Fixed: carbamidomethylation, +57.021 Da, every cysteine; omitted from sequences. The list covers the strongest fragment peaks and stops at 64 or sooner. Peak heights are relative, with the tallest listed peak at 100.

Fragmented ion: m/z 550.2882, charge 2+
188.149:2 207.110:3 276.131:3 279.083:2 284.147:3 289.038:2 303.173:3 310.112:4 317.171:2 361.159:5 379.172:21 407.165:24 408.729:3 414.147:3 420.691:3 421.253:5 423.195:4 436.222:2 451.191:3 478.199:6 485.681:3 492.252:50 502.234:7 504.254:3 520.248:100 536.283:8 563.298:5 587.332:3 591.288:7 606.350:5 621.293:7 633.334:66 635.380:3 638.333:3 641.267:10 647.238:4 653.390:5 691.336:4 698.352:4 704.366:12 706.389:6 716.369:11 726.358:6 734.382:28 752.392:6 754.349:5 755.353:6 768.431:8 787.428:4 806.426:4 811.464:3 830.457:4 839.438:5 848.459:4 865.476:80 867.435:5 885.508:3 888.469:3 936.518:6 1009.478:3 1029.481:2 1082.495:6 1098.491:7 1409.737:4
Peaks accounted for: {"y6": 653.39, "y7": 768.43, "y8": 865.48, "y9": 936.52, "b6": 641.27, "b7": 754.35, "b8": 867.44, "y6-H2O": 635.38, "a2": 207.11, "a7": 726.36, "a8": 839.44}
ID: YAPDGHLITL [0.99]
Elemental formula: C51H78N12O15 | Monoisotopic mass: 1098.5710 Da | Precursor mass error: -8.3 ppm | Matched intensity: 22% | Bonds covered: 7 of 9 | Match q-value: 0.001 | Precursor neutral mass: 1098.562 Da | Residues the ladder does not order: G5-H6, T9-L10

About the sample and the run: organism=Mus musculus. The sample: material: sperm from caudal epididymis; time: 8 weeks old; multiplexed genotypes: Tmem232 knockout and wild type. Digestion: trypsin. Data were collected on timsTOF Pro. Processing: isotope clusters collapsed and converted to charge 1; other peaks left as measured.